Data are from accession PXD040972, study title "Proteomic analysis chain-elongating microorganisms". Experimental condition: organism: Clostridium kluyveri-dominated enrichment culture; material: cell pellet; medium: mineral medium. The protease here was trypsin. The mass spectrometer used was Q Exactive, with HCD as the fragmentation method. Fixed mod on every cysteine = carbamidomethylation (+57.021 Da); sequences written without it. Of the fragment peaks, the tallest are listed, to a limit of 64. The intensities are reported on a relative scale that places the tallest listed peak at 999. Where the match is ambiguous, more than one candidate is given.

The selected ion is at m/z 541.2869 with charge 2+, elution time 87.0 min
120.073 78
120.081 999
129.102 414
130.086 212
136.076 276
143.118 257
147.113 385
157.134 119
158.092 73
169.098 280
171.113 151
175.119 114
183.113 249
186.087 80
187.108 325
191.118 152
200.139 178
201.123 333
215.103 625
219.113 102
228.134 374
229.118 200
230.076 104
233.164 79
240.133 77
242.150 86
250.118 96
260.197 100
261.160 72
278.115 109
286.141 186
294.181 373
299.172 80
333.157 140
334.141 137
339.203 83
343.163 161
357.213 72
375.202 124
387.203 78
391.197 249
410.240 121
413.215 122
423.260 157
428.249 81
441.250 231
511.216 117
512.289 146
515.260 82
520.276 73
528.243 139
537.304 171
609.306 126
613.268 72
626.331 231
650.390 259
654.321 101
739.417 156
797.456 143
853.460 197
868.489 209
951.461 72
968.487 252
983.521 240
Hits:
* IDNLNAFFK: 0.99
Modifications: none | Matched intensity: 41% | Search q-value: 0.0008 | Observed mass: 1080.559 Da | Residues the ladder does not order: none
Explained peaks: imm(F) = 120.081; y1-H2O = 129.102; y1 = 147.113; y2 = 294.181; a2 = 201.123; y8 = 968.487; y3 = 441.250; y5 = 626.331; y1-NH3 = 130.086; b2 = 229.118; y7 = 853.460; b3 = 343.163; y6 = 739.417; y4 = 512.289; internal NAF = 333.157; y5-NH3 = 609.306; internal NLNA = 413.215; internal LNA = 299.172; y8-NH3 = 951.461
Probable co-eluting peptide: VDAFLNYIK (2+), giving b2 = 215.103; y2 = 260.197; b3 = 286.141; y3 = 423.260; y4 = 537.304; y5 = 650.390; y6 = 797.456; y7 = 868.489; y8 = 983.521